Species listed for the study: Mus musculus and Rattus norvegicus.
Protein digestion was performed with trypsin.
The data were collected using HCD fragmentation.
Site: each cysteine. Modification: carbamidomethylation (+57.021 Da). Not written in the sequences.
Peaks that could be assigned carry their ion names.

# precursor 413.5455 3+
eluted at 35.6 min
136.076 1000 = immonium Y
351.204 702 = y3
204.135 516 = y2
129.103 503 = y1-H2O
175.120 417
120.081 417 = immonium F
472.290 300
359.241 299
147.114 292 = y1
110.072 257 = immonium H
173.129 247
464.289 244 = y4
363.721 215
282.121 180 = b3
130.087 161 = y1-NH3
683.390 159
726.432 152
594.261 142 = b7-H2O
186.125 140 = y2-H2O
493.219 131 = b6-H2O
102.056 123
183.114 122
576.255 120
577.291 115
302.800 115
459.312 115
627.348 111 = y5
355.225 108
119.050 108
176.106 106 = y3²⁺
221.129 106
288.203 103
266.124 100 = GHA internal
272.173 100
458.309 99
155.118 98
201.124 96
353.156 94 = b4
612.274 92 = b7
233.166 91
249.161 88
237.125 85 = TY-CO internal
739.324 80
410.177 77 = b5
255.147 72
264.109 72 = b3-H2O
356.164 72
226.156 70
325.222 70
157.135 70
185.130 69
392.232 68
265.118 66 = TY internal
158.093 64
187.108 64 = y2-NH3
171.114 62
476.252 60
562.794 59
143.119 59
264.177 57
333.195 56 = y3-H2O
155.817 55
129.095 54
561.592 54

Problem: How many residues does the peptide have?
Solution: It has 12 residues.

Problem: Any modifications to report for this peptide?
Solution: Negative.

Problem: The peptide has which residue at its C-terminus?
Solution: Lysine, i.e. K.

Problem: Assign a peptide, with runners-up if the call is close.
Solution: SGHAGTTYIFGK
Estimated probability: 99%
Other contenders: n/a